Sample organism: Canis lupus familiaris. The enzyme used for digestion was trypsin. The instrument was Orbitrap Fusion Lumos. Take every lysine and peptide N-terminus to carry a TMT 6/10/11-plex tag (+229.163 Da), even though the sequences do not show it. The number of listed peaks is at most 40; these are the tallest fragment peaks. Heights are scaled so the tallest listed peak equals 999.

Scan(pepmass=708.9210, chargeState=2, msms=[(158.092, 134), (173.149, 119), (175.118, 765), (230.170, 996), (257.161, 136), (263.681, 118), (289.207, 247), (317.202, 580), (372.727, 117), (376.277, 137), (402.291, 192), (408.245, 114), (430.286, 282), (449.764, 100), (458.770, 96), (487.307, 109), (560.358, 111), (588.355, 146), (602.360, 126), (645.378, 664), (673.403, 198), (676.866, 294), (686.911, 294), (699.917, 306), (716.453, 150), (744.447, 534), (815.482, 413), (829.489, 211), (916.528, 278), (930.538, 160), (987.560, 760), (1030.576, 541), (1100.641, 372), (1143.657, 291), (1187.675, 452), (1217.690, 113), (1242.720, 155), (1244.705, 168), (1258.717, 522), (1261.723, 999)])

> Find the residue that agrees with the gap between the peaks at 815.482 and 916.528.
Difference 101.046, in line with threonine (T) (residue mass 101.048).

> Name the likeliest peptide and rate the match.
- SLGTGVATNLVR	0.99

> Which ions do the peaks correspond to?
* 175.118 = y1
* 602.360 = y5
* 673.403 = y6
* 829.489 = y8
* 930.538 = y9
* 987.560 = y10
* 1100.641 = y11
* 317.202 = b1
* 430.286 = b2
* 487.307 = b3
* 588.355 = b4
* 645.378 = b5
* 744.447 = b6
* 815.482 = b7
* 916.528 = b8
* 1030.576 = b9
* 1143.657 = b10
* 1242.720 = b11
* 158.092 = y1-NH3
* 257.161 = y2-NH3
* 289.207 = a1
* 402.291 = a2
* 560.358 = a4
* 716.453 = a6
* 699.917 = precursor-H2O²⁺
* 230.170 = whole tag

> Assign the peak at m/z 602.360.
m/z 602.360 is identified as y5, representing the last 5 residues (TNLVR), charge 1+.

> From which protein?
Lysophosphatidylserine lipase ABHD12 (ABHD12, A0A8C0SI54), residues 246 to 257.

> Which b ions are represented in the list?
b1, b2, b3, b4, b5, b6, b7, b8, b9, b10 and b11.

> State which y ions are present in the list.
y1, y5, y6, y8, y9, y10 and y11.